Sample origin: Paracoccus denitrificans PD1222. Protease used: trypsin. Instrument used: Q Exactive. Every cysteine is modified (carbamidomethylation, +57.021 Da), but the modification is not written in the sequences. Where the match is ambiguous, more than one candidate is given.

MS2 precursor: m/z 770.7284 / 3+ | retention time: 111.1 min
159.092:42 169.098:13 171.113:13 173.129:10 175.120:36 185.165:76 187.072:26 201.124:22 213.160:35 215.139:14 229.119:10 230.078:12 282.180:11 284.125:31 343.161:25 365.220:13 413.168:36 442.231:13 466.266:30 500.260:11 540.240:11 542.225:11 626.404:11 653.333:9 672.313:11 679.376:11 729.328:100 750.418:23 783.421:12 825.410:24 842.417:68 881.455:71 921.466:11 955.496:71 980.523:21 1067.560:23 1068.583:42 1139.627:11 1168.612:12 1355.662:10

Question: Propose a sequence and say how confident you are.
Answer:
1. VLNDITVDDWAIIIGGDSHTR - 99%

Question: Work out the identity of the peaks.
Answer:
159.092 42 imm. W
169.098 13 none
171.113 13 internal IG
173.129 10 internal TV-CO
175.120 36 y1
185.165 76 a2
187.072 26 none
201.124 22 internal TV
213.160 35 b2
215.139 14 internal IT
229.119 10 internal DI
230.078 12 internal ND
282.180 11 none
284.125 31 none
343.161 25 internal LND
365.220 13 none
413.168 36 none
442.231 13 b4
466.266 30 none
500.260 11 y4
540.240 11 none
542.225 11 none
626.404 11 none
653.333 9 none
672.313 11 y6
679.376 11 none
729.328 100 y7
750.418 23 none
783.421 12 none
825.410 24 none
842.417 68 y8
881.455 71 none
921.466 11 none
955.496 71 y9
980.523 21 none
1067.560 23 none
1068.583 42 y10
1139.627 11 y11
1168.612 12 none
1355.662 10 none

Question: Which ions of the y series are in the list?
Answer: y1, y4, y6, y7, y8, y9, y10 and y11.

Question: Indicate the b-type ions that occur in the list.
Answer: b2 and b4.